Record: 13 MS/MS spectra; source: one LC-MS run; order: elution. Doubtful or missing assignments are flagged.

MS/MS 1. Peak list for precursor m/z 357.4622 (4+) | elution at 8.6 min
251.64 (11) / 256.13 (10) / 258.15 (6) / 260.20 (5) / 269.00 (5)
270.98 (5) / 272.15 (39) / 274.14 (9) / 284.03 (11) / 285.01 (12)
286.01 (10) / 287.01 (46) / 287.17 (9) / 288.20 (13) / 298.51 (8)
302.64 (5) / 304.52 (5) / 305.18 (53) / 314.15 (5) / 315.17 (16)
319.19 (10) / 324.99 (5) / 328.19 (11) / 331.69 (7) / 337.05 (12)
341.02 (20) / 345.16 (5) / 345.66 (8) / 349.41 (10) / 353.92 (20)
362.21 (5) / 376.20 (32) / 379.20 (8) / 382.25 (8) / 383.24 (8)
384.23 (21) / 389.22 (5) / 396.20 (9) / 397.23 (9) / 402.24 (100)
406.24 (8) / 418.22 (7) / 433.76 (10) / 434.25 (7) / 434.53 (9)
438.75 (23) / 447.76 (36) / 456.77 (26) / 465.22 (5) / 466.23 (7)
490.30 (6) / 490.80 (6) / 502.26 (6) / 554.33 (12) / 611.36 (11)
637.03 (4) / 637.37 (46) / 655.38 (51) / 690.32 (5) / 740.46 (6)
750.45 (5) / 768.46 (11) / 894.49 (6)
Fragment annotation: nothing assigned
Sequences that fit: unknown

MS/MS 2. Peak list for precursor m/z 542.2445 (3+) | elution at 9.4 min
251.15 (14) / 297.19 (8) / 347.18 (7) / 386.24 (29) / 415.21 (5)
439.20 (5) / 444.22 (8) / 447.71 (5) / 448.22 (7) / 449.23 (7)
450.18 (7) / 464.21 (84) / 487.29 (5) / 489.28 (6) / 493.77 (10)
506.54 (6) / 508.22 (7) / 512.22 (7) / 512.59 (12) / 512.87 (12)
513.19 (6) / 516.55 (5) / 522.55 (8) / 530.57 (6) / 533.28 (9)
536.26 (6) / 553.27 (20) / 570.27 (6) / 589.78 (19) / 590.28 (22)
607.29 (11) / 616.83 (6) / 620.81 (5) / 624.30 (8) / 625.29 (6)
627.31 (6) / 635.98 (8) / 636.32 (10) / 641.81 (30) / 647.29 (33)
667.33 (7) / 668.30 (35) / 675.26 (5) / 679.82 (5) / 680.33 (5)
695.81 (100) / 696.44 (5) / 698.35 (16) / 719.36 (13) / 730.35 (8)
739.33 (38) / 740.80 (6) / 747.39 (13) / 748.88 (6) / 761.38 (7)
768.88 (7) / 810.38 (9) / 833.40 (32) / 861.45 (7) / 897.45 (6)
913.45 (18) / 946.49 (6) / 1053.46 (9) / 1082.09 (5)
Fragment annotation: y6 590.28, y11^2+ 589.78, y12^2+ 647.29, y13^2+ 695.81, y13^3+ 464.21, y14^2+ 739.33, y4-H2O 444.22
Sequences that fit: {"FSPDSERSEAGESAR": "90%"}
Bonds covered: 5 of 14; From protein: Uncharacterized protein (MXAN_5175, Q1D1Z5); Residues whose order the peaks leave open: S5-E9, A10-R15

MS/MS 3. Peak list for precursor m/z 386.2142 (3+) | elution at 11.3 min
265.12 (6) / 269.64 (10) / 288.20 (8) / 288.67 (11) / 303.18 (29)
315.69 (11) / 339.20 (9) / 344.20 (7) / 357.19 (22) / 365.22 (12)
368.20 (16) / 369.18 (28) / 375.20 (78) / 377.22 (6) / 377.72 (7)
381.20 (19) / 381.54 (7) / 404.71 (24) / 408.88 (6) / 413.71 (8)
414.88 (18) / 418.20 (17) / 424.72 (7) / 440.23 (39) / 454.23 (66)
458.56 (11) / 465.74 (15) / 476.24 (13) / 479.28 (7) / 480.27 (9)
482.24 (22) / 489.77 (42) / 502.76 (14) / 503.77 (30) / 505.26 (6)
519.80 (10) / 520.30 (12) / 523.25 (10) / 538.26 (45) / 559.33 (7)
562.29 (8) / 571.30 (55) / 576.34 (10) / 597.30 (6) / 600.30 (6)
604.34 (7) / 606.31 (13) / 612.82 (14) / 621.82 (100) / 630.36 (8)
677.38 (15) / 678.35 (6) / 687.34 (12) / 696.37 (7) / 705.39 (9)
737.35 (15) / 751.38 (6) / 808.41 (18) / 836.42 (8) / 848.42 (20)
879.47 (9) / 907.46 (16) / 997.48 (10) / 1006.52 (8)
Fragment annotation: nothing assigned
Sequences that fit: unidentified
Several fragments fit a peptide of similar m/z: VAMTHRPGGVYEAR (4+), giving y3 375.20, y4 538.26, y7 751.38, y8 848.42, b9 907.46

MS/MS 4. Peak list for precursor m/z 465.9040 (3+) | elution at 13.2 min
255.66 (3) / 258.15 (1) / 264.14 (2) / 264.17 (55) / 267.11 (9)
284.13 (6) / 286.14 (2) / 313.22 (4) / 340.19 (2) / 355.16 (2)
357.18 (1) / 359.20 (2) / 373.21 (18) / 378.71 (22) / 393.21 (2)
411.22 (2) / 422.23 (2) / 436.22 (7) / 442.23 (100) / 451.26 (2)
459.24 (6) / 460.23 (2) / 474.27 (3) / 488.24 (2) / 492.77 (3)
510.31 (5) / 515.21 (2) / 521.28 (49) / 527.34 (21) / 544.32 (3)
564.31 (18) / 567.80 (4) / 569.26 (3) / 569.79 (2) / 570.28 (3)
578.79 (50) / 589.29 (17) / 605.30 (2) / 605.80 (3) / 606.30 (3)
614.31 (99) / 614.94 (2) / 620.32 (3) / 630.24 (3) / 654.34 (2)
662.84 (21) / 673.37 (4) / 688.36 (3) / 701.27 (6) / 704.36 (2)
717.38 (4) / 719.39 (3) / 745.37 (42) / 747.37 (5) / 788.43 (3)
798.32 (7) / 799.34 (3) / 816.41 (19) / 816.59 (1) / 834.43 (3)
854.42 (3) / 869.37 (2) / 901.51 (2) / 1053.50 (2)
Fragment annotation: nothing assigned
Sequences that fit: not identified
Several fragments fit a peptide of similar m/z: LAGVTDPEK (2+), giving y3 373.21, y4 488.24, y5 589.29, y6 688.36, y7 745.37, y8 816.41

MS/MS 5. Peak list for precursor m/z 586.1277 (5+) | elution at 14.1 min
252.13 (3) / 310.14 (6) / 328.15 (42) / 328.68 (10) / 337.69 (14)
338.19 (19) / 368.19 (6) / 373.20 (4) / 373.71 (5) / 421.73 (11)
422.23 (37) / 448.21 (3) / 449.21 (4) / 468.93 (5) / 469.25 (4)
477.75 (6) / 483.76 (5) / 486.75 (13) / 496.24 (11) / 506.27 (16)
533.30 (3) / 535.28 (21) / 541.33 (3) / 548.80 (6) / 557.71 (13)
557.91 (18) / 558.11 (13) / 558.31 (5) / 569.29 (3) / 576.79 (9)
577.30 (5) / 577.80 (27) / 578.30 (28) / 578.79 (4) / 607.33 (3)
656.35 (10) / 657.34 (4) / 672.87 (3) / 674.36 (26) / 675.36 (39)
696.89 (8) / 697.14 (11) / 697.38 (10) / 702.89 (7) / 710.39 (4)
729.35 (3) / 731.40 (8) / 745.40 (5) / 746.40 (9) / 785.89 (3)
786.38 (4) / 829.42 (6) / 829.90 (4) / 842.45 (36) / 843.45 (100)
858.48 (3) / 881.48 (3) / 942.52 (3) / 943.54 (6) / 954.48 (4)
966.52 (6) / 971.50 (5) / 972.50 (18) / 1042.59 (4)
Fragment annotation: nothing assigned
Sequences that fit: unassigned

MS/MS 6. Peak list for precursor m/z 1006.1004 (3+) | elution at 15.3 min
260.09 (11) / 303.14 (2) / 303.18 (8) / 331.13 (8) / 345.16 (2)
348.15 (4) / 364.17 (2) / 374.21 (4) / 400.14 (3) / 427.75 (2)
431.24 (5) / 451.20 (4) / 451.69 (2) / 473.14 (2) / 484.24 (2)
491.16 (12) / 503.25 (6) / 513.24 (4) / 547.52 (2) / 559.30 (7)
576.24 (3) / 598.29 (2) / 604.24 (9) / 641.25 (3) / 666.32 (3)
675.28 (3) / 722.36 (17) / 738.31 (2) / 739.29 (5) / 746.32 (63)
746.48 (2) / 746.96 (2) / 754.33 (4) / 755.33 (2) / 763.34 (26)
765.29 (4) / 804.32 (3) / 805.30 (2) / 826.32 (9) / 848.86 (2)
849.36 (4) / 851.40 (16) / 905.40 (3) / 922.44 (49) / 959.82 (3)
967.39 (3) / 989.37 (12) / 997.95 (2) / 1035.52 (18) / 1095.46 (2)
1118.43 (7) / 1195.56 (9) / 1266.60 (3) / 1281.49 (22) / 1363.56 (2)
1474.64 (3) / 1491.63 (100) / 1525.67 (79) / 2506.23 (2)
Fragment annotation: nothing assigned
Sequences that fit: unassigned

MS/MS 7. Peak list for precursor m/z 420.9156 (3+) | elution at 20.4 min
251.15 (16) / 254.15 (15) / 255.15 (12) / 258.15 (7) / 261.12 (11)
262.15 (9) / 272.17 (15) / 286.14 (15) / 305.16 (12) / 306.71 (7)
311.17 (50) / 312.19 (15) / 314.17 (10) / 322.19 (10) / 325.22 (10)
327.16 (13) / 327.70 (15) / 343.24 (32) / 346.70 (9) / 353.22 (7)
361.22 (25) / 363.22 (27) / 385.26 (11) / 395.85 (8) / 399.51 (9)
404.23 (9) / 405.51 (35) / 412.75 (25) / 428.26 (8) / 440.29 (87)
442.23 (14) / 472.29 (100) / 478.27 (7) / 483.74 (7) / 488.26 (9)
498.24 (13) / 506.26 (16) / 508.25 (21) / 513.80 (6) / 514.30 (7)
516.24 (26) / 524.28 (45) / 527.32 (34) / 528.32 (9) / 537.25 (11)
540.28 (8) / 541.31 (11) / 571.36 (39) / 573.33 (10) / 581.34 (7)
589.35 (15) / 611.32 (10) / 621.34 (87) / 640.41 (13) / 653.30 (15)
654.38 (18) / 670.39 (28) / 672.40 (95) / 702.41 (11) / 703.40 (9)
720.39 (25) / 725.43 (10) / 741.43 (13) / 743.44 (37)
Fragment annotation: y2 262.15, y3 361.22, y4 524.28, y5 621.34, y5^2+ 311.17, b4 428.26, b5 527.32, b6 640.41, b6-NH3^2+ 312.19, int GEV 286.14
Sequences that fit: {"LKGEVLPYVSR": "90%"}
Bonds covered: 6 of 10; From protein: Hemolysin A (MXAN_4642, Q1D3G5); Residues whose order the peaks leave open: L1-E4, S10-R11
Another precursor seems to contribute: TIKETFVPPVK (3+), giving b3 343.24, y4 440.29, b5 573.33, b6 720.39

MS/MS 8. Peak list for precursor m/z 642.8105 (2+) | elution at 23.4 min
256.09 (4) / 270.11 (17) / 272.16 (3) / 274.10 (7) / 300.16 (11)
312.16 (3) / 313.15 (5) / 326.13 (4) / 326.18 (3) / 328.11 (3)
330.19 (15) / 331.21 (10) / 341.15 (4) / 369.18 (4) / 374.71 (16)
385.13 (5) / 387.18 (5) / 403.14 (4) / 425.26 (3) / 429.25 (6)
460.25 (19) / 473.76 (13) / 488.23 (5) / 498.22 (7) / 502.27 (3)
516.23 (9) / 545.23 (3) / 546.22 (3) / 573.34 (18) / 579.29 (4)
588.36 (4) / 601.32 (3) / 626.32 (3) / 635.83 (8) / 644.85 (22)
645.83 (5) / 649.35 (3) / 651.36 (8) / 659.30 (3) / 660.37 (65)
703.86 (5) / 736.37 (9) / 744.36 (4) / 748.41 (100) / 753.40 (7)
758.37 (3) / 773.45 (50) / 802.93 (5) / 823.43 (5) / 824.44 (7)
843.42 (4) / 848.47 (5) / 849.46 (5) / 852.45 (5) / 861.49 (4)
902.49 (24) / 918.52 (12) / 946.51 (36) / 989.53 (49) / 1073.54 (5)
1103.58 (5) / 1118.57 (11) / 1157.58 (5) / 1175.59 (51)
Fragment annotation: nothing assigned
Sequences that fit: no peptide assigned

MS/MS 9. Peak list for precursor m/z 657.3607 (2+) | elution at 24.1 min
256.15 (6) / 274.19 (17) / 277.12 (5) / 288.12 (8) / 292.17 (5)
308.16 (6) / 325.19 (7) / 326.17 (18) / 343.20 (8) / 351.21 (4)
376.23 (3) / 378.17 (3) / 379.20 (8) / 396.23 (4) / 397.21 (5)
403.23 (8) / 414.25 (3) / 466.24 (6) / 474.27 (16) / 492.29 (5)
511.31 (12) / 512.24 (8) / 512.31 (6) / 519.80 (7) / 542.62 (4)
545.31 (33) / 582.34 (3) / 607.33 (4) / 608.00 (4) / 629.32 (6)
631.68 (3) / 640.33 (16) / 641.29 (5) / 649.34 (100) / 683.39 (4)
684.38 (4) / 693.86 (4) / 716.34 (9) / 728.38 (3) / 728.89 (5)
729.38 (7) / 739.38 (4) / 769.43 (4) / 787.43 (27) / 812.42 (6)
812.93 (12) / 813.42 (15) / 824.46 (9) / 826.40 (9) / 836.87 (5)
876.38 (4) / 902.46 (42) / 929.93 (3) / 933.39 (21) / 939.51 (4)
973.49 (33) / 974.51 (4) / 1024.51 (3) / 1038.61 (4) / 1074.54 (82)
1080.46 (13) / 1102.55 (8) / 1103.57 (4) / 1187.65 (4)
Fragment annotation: y2 274.19, y3 403.23, y6 728.38, b6 683.39, b7 812.42
Sequences that fit: {"TARKEPEVEVR": "45%"}
Another precursor seems to contribute: QLTADELAAEVR (2+), giving b3 343.20, y4 474.27, y5 545.31, y7 787.43, y8 902.46, y9 973.49, y10 1074.54

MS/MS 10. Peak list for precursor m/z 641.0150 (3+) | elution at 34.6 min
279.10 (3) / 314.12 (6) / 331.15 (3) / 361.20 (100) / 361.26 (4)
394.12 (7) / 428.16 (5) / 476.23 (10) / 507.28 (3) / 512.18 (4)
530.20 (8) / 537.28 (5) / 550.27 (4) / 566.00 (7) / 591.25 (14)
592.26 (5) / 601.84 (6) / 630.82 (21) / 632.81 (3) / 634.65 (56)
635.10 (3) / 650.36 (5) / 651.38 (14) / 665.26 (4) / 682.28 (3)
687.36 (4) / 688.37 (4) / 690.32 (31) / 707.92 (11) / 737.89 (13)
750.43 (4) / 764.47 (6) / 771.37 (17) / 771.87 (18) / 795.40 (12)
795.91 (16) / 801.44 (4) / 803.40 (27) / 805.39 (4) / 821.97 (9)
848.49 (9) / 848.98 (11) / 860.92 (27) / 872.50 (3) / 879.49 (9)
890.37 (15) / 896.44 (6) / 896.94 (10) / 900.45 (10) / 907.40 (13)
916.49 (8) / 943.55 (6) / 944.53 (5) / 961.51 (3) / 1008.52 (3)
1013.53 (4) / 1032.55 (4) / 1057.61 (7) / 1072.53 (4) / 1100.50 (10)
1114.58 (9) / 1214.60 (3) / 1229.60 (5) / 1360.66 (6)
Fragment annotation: y10^2+ 601.84, y11^2+ 651.38, y12^2+ 707.92, y13^2+ 764.47, y14^2+ 821.97, y15^2+ 879.49, b2 279.10, b3 394.12
Sequences that fit: {"YDDLLVIQTTVSELRR": "90%"}
Bonds covered: 6 of 15; From protein: Thioesterase family protein (MXAN_4456, Q1D3Z6); Residues whose order the peaks leave open: I7-R16

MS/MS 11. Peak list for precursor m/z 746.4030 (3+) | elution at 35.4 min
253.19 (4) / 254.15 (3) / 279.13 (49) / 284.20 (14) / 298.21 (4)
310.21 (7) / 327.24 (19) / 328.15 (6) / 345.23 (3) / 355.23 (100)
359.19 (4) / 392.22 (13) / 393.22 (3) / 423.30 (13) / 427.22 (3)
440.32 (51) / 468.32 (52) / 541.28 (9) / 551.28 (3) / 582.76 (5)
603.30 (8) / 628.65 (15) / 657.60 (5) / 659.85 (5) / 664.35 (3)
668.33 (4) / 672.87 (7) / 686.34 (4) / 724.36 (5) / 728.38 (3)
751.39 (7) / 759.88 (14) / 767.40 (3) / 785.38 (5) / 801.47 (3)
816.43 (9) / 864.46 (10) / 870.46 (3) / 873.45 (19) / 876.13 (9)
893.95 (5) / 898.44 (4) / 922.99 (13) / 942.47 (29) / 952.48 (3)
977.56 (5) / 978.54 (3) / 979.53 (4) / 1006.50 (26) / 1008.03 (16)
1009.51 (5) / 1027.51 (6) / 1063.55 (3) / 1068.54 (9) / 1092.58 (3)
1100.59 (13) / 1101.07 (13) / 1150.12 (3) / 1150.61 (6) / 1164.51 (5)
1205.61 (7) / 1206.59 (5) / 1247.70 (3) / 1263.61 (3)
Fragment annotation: nothing assigned
Sequences that fit: not identified
Several fragments fit a peptide of similar m/z: ITGSPTEVGQGLVNLAELHGLLEDHAASR (4+), giving b4 359.19, y5 541.28, y8 898.44, b11 1027.51, y10 1068.54, y11 1205.61

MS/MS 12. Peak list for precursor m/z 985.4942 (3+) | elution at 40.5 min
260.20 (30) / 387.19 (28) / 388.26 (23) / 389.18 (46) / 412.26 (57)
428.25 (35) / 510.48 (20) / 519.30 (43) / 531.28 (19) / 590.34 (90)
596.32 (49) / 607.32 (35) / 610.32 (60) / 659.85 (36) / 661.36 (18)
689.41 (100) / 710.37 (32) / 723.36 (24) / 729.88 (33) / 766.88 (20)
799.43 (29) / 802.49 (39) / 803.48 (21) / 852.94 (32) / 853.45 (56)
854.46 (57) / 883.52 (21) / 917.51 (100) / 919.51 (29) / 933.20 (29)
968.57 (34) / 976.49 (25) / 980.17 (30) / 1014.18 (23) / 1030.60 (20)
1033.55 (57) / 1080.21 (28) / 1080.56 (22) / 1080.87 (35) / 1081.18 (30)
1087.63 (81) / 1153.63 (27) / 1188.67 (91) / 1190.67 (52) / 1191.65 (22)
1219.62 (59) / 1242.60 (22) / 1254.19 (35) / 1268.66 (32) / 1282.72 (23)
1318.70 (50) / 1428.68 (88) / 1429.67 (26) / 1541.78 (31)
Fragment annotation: nothing assigned
Sequences that fit: no confident match

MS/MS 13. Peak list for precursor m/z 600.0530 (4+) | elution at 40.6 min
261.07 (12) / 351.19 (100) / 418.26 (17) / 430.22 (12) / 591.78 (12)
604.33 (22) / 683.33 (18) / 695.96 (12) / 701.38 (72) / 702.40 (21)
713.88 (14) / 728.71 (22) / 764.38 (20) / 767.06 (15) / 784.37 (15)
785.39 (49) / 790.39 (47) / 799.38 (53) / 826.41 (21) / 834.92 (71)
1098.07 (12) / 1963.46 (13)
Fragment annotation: nothing assigned
Sequences that fit: no confident match

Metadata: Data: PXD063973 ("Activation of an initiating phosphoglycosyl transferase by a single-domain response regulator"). The biological source of the sample is Myxococcus xanthus DK 1622. Sample details: strain: DK1622 background; material: cells. Proteins were proteolysed with trypsin. Mass spectrometer: Orbitrap Exploris 480. Fragmentation method: HCD.